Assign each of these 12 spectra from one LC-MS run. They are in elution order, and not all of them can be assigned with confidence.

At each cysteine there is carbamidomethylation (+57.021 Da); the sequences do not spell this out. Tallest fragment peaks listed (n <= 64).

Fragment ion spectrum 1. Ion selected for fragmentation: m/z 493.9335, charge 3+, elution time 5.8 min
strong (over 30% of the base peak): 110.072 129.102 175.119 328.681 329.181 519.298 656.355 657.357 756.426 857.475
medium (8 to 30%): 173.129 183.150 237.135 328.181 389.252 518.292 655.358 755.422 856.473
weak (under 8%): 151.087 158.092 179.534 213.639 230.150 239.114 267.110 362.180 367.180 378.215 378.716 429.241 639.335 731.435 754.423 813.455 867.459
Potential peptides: unidentified

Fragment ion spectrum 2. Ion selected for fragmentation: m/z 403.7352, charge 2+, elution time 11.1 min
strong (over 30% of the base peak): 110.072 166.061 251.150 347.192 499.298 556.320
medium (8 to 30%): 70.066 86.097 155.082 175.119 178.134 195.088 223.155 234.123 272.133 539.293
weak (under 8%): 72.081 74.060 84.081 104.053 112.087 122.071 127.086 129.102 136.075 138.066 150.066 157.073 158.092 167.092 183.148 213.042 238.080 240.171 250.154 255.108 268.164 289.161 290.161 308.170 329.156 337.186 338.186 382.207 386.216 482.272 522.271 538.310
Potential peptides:
- IHGPINR	0.85
PTMs: none | Chemical formula: C35H59N13O9 | Bond coverage: 5 of 6 | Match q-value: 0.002
Peak assignments: imm(P) at 70.07 | imm(L/I) at 86.10 | imm(H) at 110.07 | imm(R-NH3) at 112.09 | int(GP-CO) at 127.09 | int(GP) at 155.08 | y_1-NH3 at 158.09 | int(HG-CO) at 167.09 | y_1 at 175.12 | int(HG) at 195.09 | a_2 at 223.16 | y_4++ at 250.15 | b_2 at 251.15 | int(GPI) at 268.16 | y_2-NH3 at 272.13 | y_2 at 289.16 | b_3-H2O at 290.16 | b_3 at 308.17 | y_6++ at 347.19 | int(GPIN) at 382.21 | y_4-NH3 at 482.27 | y_4 at 499.30 | y_5-NH3 at 539.29 | y_5 at 556.32

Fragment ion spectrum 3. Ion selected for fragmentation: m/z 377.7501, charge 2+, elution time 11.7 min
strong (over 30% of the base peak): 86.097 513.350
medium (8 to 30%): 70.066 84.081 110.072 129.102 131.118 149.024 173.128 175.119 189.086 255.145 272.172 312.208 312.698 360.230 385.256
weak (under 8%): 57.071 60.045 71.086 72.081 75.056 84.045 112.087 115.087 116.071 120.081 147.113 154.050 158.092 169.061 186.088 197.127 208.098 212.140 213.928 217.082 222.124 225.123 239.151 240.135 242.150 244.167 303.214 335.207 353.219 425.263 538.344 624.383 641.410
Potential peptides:
- LGALPKR	0.35
Peak assignments: imm(P) at 70.07 | imm(K-NH3) at 84.08 | imm(L/I) at 86.10 | imm(R-NH3) at 112.09 | y_1-NH3 at 158.09 | y_1 at 175.12 | b_3 at 242.15 | y_2 at 303.21 | y_6-NH3++ at 312.70 | y_4 at 513.35 | y_6-NH3 at 624.38 | y_6 at 641.41

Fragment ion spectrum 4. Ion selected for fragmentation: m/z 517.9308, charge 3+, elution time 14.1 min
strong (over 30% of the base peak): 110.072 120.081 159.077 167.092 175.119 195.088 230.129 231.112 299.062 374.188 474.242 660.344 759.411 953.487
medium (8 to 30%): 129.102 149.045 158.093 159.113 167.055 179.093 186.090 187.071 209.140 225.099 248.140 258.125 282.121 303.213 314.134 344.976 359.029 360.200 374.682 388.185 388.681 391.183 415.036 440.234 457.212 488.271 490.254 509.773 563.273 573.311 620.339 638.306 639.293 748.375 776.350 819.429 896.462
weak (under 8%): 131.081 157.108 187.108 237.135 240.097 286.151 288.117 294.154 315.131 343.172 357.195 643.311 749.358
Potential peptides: none found

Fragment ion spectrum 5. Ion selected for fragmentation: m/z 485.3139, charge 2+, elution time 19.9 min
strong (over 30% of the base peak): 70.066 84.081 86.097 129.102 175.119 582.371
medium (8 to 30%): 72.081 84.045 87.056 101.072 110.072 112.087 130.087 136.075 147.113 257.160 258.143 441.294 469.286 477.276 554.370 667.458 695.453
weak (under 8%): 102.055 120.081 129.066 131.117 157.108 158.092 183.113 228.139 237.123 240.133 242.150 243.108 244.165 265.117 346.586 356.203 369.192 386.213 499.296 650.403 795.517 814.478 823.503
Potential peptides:
- RAQLILQK	0.85
PTMs: none | Chemical formula: C43H80N14O11 | Bond coverage: 5 of 7 | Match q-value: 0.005
Peak assignments: imm(Q-NH3) at 84.05 | imm(K-NH3) at 84.08 | imm(L/I) at 86.10 | imm(Q) at 101.07 | imm(R-NH3) at 112.09 | y_1-H2O at 129.10 | y_1-NH3 at 130.09 | y_1 at 147.11 | y_2-H2O at 257.16 | y_2-NH3 at 258.14 | b_3 at 356.20 | a_4 at 441.29 | b_4 at 469.29 | b_5 at 582.37 | a_6 at 667.46 | b_6 at 695.45 | a_7 at 795.52 | b_7 at 823.50

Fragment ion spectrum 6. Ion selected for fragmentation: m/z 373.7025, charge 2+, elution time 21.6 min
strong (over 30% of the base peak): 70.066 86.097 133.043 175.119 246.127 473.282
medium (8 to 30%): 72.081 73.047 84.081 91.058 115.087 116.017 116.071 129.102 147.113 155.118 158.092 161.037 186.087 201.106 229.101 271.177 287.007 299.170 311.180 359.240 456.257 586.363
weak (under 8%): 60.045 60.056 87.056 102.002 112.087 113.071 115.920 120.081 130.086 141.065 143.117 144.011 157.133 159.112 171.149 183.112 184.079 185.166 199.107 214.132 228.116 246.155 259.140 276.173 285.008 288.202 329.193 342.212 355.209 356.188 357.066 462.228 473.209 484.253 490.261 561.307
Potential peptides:
- CLGAGLR	0.50
- CLGGALR	0.05
The peaks leave doubt about the order of one residue pair.
Peak assignments for the first candidate: imm(L/I) at 86.10 | imm(R-NH3) at 112.09 | a_1 at 133.04 | y_1-NH3 at 158.09 | y_1 at 175.12 | int(GAG) at 186.09 | a_2 at 246.13 | y_2-NH3 at 271.18 | y_2 at 288.20 | int(LGAG) at 299.17 | y_5-NH3 at 456.26 | y_5 at 473.28 | y_6 at 586.36

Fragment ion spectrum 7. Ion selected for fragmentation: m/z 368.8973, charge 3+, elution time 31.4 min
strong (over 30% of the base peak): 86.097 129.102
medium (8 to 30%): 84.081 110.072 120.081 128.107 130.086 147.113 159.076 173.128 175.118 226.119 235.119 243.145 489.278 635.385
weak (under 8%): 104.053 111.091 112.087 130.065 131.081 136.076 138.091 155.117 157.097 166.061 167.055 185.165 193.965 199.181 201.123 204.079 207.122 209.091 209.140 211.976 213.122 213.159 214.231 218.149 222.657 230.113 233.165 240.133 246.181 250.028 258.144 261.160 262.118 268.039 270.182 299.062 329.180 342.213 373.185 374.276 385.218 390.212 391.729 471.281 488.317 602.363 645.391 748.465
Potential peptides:
- VTGVIFNKVK	0.99
PTMs: none | Chemical formula: C52H89N13O13 | Bond coverage: 8 of 9 | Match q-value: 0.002
Peak assignments: imm(K-NH3) at 84.08 | imm(L/I) at 86.10 | imm(F) at 120.08 | y_1-H2O at 129.10 | y_1-NH3 at 130.09 | int(TG-CO) at 131.08 | y_1 at 147.11 | int(GV) at 157.10 | int(TG) at 159.08 | a_2 at 173.13 | int(VI-CO) at 185.17 | b_2 at 201.12 | int(VI) at 213.16 | int(IF-CO) at 233.17 | b_3-H2O at 240.13 | int(NK) at 243.15 | y_2 at 246.18 | b_3 at 258.14 | int(IF) at 261.16 | int(FN) at 262.12 | int(GVI) at 270.18 | int(NKV) at 342.21 | y_3 at 374.28 | int(FNK) at 390.21 | y_4 at 488.32 | int(FNKV) at 489.28 | y_5 at 635.39 | y_6 at 748.47

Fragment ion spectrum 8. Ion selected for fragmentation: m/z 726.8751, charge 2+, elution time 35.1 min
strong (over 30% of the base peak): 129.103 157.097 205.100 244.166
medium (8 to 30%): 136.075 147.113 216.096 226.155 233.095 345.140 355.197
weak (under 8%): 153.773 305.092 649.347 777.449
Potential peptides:
- TMTNEVKYIEPK	0.90
PTMs: none | Chemical formula: C64H105N15O21S | Bond coverage: 4 of 11 | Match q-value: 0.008
Peak assignments: y_1-H2O at 129.10 | imm(Y) at 136.08 | y_1 at 147.11 | a_2 at 205.10 | int(TN) at 216.10 | y_2-H2O at 226.16 | b_2 at 233.10 | y_2 at 244.17 | int(TNE) at 345.14 | y_3-H2O at 355.20 | y_6 at 777.45

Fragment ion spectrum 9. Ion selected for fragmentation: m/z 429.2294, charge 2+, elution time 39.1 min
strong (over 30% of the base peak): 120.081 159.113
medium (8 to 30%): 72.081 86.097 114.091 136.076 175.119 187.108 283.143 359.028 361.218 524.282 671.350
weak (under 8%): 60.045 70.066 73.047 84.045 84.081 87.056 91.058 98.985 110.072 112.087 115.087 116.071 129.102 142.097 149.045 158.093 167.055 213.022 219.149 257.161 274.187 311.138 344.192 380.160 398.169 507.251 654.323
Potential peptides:
- SVFYSVR	0.95
PTMs: none | Chemical formula: C40H60N10O11 | Bond coverage: 5 of 6 | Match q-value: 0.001
Peak assignments: a_1 at 60.05 | imm(V) at 72.08 | imm(R-NH3) at 112.09 | imm(F) at 120.08 | imm(Y) at 136.08 | y_1-NH3 at 158.09 | a_2 at 159.11 | y_1 at 175.12 | b_2 at 187.11 | y_2-NH3 at 257.16 | y_2 at 274.19 | int(FY-CO) at 283.14 | int(FY) at 311.14 | y_3-NH3 at 344.19 | y_3 at 361.22 | int(FYS-H2O) at 380.16 | int(FYS) at 398.17 | y_4-NH3 at 507.25 | y_4 at 524.28 | y_5-NH3 at 654.32 | y_5 at 671.35

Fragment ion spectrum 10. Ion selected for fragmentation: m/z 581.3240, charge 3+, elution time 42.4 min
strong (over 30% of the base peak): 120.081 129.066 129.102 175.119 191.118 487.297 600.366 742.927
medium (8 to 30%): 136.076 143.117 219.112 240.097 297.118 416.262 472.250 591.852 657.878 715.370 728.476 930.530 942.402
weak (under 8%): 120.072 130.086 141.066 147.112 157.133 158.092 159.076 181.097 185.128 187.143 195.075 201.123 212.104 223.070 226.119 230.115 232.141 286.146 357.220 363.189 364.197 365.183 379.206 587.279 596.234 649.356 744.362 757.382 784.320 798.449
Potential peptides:
- EQGIDLRSDKLALQR	0.99
PTMs: none | Chemical formula: C73H128N24O25 | Bond coverage: 8 of 14 | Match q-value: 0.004
Peak assignments: int(LA-CO) at 157.13 | y_1-NH3 at 158.09 | y_1 at 175.12 | int(LA) at 185.13 | a_2 at 230.12 | b_2-H2O at 240.10 | y_2-NH3 at 286.15 | b_3-H2O at 297.12 | y_3 at 416.26 | int(DLRS) at 472.25 | y_4 at 487.30 | y_10-NH3++ at 591.85 | y_10++ at 600.37 | y_11-NH3++ at 649.36 | y_11++ at 657.88 | y_6 at 728.48 | y_13++ at 742.93 | y_14-NH3++ at 798.45 | y_8 at 930.53

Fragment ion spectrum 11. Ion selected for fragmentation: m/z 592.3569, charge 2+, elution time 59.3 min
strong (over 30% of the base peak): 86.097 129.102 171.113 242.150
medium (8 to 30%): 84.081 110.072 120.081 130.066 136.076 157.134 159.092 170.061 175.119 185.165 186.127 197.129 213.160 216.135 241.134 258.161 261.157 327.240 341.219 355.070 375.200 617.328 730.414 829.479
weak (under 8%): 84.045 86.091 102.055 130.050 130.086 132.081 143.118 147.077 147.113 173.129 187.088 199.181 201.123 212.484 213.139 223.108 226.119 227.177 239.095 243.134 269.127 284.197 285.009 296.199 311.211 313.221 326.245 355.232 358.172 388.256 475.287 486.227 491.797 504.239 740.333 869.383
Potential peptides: no confident match

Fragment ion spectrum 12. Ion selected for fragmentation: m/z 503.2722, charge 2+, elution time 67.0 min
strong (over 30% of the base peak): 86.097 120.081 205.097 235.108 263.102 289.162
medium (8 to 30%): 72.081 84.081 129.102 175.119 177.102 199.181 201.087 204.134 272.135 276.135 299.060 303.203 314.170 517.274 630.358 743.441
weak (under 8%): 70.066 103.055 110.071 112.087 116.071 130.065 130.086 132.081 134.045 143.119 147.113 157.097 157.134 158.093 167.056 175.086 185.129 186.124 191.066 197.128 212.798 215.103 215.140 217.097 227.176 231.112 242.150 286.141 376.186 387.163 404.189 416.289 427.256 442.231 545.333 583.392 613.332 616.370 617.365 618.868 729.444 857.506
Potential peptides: not identified

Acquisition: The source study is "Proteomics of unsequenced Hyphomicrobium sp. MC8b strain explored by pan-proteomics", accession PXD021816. The sample material stems from Hyphomicrobium sp. MC8b. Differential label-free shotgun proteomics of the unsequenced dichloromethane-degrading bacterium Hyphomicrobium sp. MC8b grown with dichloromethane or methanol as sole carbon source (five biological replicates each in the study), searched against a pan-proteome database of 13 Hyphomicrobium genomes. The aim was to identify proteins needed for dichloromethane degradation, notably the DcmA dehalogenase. The peptides result from digestion with trypsin. Run on Q Exactive HF.